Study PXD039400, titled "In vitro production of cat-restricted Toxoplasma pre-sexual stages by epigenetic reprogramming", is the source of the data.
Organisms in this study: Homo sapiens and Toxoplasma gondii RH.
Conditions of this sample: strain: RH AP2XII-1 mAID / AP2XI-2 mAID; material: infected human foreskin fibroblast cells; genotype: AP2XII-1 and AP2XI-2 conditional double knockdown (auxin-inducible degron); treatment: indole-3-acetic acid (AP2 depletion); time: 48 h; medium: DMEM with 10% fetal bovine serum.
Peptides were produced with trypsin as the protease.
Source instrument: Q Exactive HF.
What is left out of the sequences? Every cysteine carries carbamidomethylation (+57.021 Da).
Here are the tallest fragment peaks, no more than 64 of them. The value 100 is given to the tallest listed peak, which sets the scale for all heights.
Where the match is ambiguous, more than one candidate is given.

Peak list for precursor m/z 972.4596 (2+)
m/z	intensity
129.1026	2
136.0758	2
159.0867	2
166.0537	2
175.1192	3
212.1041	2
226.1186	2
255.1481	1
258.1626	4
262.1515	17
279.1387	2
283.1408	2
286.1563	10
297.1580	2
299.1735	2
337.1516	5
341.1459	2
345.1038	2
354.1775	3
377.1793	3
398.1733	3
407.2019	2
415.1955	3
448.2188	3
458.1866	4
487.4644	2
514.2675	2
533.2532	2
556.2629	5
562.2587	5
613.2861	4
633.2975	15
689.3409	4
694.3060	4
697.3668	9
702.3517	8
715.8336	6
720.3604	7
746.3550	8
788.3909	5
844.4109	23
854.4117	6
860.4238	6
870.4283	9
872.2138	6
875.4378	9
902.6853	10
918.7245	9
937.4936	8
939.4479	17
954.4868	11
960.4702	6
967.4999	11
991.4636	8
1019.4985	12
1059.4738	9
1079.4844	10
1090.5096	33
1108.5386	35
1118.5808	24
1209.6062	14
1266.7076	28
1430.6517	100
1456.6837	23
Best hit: VWLDPNETNEIANAN[Deamidated]SR 99%
Molecular formula: C82H126N24O31
Calculated mass: 1942.9021 Da
Mass error: +1.3 ppm
Matched intensity: 37%
Backbone bonds with an ion: 10 of 16
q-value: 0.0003
Species: Homo sapiens
Order not fixed by the main ion series: V1-W2, L3-D4, P5-E7, T8-N9, E10-I11
Peak annotations: 175.1192: y1 | 262.1515: y2 | 377.1793: y3 | 448.2188: y4 | 562.2587: y5 | 633.2975: y6 | 875.4378: y8 | 1090.5096: y10 | 1430.6517: y13 | 715.8336: y13++ | 286.1563: b2 | 514.2675: b4 | 854.4117: b7 | 258.1626: a2 | 299.1735: internal-IAN | 341.1459: internal-PNE